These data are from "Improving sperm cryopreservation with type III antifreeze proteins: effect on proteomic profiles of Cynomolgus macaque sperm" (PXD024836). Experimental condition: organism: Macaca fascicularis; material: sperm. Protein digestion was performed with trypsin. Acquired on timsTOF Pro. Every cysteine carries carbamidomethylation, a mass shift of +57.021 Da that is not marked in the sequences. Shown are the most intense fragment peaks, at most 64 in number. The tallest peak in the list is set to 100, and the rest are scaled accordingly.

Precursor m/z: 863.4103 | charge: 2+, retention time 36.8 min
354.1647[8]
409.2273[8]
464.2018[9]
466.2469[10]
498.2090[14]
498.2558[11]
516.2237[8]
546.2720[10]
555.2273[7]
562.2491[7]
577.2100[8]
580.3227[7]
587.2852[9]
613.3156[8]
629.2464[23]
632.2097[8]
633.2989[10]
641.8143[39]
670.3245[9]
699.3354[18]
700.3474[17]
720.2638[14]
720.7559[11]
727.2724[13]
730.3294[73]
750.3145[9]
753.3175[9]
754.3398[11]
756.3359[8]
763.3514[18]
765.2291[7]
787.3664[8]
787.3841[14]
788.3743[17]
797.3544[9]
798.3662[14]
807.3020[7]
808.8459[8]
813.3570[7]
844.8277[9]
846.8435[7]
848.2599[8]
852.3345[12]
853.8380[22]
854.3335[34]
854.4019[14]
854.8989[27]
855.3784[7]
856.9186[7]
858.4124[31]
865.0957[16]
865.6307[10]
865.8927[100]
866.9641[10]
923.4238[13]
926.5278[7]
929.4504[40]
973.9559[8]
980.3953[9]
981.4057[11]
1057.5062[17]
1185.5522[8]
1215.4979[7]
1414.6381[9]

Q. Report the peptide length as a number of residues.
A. 16 residues long.

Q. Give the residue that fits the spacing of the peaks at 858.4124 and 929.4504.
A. The gap is 71.0380, which matches alanine (A), residue mass 71.0371.

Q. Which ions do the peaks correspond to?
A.
409.2273	y3
466.2469	y4
613.3156	y5
700.3474	y6
787.3841	y7
858.4124	y8
929.4504	y9
1057.5062	y10
1185.5522	y11
641.8143	y12++
763.3514	y14++
1414.6381	b14
633.2989	y12-NH3++
754.3398	y14-H2O++
798.3662	y15-NH3++
854.4019	p-H2O++
854.8989	p-NH3++

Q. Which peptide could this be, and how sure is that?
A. LSENPQQAASSFGPHR
Confidence: 99%